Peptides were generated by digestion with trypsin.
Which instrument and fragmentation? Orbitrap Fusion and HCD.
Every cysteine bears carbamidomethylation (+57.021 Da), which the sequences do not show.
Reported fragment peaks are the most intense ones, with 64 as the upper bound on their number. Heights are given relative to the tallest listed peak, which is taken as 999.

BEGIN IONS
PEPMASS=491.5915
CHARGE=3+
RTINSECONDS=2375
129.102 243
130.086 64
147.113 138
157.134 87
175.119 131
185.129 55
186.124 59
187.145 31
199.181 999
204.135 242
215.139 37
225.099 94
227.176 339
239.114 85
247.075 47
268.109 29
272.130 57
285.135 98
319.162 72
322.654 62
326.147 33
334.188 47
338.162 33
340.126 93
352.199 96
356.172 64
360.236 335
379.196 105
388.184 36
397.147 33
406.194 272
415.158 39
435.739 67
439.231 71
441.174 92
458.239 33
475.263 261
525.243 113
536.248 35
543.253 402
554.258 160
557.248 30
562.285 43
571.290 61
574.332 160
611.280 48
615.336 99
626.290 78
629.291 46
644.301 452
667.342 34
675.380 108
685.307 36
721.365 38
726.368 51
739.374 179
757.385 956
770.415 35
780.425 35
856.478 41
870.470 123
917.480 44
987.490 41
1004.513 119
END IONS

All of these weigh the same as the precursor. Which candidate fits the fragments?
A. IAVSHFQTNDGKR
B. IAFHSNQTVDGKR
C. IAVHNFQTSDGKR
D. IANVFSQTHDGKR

Answer: B (IAFHSNQTVDGKR).

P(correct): 0.99
Peak identities: 175.119 y1 | 360.236 y3 | 475.263 y4 | 574.332 y5 | 675.380 y6 | 917.480 y8 | 1004.513 y9 | 571.290 y10++ | 185.129 b2 | 458.239 y4-NH3 | 987.490 y9-NH3 | 562.285 y10-H2O++ | 157.134 a2
Probable second peptide in the scan: LILTHSDGK (2+), giving 147.113 y1 | 204.135 y2 | 227.176 b2 | 319.162 y3 | 406.194 y4 | 543.253 y5 | 644.301 y6 | 757.385 y7 | 780.425 b7 | 870.470 y8